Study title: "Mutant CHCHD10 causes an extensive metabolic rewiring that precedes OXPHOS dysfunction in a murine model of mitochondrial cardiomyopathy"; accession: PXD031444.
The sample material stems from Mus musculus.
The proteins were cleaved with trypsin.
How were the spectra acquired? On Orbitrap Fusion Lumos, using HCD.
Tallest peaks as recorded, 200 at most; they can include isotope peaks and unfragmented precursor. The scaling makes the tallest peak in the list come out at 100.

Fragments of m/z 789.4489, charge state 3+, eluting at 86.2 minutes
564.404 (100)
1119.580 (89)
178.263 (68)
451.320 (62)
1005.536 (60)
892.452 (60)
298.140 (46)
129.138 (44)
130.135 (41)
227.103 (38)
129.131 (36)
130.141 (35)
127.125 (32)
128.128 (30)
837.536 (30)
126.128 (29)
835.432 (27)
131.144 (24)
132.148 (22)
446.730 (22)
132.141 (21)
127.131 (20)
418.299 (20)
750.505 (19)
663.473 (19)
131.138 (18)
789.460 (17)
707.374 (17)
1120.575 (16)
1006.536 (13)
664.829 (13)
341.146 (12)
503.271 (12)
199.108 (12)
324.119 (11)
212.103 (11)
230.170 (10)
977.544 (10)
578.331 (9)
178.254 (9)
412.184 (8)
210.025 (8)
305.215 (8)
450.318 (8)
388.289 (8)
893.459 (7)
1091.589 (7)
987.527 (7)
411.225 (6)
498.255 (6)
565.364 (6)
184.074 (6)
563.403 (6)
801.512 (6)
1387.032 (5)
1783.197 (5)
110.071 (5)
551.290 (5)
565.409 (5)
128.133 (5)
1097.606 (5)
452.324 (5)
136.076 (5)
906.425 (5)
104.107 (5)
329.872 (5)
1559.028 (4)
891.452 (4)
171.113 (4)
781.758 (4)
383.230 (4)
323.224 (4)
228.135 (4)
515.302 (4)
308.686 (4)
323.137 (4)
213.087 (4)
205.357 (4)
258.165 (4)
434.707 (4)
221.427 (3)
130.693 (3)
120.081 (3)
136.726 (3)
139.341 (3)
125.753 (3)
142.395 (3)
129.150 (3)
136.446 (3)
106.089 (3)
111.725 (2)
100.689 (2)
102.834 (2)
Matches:
1. [TMTpro]-LC[Carbamidomethyl]EQGINPEALSSVIK[TMTpro]	99%
PTMs: a TMTpro tag on the N-terminus, carbamidomethylation on C2 and a TMTpro tag on K16
Formula: C91[13C]14H178N22[15N]4O32S
Explained intensity: 77%
Bonds covered: 12 of 15
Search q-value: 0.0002
From protein: Mitotic-spindle organizing protein 1 (Mzt1, Q8BUR9)
Protein positions: 47-62
Species: Mus musculus
Residues whose order the peaks leave open: P8-L11
Identified fragments: 126.128 (tag reporter), 127.125 (tag reporter), 127.131 (tag reporter), 128.128 (tag reporter), 128.133 (tag reporter), 129.131 (tag reporter), 129.138 (tag reporter), 130.135 (tag reporter), 130.141 (tag reporter), 131.138 (tag reporter), 131.144 (tag reporter), 132.141 (tag reporter), 132.148 (tag reporter), 171.113 (int. GI), 199.108 (int. PE-28), 212.103 (int. NP), 227.103 (int. PE), 228.135 (int. IN), 298.140 (int. PEA), 305.215 (intact tag), 323.137 (int. NPE-18), 341.146 (int. NPE), 411.225 (int. PEAL), 412.184 (int. NPEA), 418.299 (b1), 451.320 (y1), 452.324 (y1 13C), 498.255 (int. PEALS), 564.404 (y2), 565.409 (y2 13C), 578.331 (b2), 663.473 (y3), 707.374 (b3), 750.505 (y4), 835.432 (b4), 837.536 (y5), 892.452 (b5), 893.459 (b5 13C), 977.544 (a6), 987.527 (b6-18), 1005.536 (b6), 1006.536 (b6 13C), 1091.589 (a7), 1119.580 (b7), 1120.575 (b7 13C)